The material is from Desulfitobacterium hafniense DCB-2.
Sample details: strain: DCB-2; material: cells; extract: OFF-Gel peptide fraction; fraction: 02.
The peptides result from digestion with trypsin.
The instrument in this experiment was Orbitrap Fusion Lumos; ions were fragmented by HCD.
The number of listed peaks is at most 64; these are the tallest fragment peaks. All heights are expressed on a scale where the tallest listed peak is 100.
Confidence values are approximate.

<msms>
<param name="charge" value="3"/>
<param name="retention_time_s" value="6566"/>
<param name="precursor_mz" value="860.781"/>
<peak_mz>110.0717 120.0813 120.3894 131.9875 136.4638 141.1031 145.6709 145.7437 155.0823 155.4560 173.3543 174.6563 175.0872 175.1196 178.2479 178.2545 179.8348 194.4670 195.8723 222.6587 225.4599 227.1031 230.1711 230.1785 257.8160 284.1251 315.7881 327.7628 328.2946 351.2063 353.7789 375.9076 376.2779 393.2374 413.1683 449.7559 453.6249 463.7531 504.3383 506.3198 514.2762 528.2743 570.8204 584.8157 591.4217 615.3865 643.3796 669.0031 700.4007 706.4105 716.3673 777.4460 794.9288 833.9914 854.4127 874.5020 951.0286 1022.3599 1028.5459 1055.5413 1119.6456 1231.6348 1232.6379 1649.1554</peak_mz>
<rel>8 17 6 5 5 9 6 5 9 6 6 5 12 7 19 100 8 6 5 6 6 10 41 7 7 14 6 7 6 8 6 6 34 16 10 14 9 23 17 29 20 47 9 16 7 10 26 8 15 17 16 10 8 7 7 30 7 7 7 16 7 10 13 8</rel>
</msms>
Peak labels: [(376.2779, "y1+ +K(tmt)"), (504.3383, "y2+ +Q"), (706.4105, "y3+ +W(ox)"), (777.4460, "y4+ +A"), (874.5020, "y5+ +P"), (393.2374, "b1+ +(tmt)-Y"), (506.3198, "b2+ +L"), (643.3796, "b3+ +H"), (700.4007, "b4+ +G"), (463.7531, "b6++ +PE"), (1055.5413, "b7+ +E"), (528.2743, "b7++"), (584.8157, "b8++ +I"), (615.3865, "a3+"), (284.1251, "int. GPE"), (413.1683, "int. GPEE"), (110.0717, "H immonium"), (120.0813, "F immonium"), (230.1711, "whole tag")]
Interpretation: (tmt)-YLHGPEEIFDEFPAW(ox)QK(tmt)
Confidence in the match: good, 90%
Runners-up: n/a
Formula: C117[13C]8H176N24[15N]2O33
Calculated monoisotopic mass: 2579.3102 Da
Bonds covered: 12 of 16
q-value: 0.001
Taxon: Desulfitobacterium hafniense
Residues whose order the peaks leave open: P5-E6, F9-F12